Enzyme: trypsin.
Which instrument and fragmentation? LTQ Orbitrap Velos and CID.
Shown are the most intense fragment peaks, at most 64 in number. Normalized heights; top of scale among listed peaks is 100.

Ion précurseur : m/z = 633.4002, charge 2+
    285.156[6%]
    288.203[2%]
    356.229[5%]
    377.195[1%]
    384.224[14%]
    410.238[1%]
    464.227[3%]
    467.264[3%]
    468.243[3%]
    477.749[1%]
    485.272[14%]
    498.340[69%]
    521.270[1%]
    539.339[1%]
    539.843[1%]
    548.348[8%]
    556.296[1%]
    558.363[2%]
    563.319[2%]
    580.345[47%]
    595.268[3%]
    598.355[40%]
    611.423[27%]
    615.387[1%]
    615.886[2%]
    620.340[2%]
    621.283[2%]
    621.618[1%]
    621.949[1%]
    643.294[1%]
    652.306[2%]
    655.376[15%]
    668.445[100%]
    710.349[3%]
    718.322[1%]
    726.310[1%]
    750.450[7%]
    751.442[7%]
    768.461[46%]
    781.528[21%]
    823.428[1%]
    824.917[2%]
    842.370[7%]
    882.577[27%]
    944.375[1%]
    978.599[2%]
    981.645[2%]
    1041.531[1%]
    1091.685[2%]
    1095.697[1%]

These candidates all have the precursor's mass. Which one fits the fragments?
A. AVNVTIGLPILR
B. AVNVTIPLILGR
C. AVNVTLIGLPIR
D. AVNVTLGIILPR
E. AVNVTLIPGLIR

Pick A, AVNVTIGLPILR. Match counts for b and y ions: 17 for A, 11 for B, 15 for C, 15 for D and 13 for E.

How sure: firm
Ions assigned:
| m/z | ion |
|---|---|
| 288.203 | y2 |
| 498.340 | y4 |
| 611.423 | y5 |
| 668.445 | y6 |
| 781.528 | y7 |
| 882.577 | y8 |
| 981.645 | y9 |
| 1095.697 | y10 |
| 548.348 | y10++ |
| 285.156 | b3 |
| 384.224 | b4 |
| 485.272 | b5 |
| 598.355 | b6 |
| 655.376 | b7 |
| 768.461 | b8 |
| 978.599 | b10 |
| 1091.685 | b11 |
| 539.339 | y10-H2O++ |
| 467.264 | b5-H2O |
| 468.243 | b5-NH3 |
| 580.345 | b6-H2O |
| 750.450 | b8-H2O |
| 751.442 | b8-NH3 |
| 356.229 | a4 |
| 539.843 | y10-H2O++ isotope |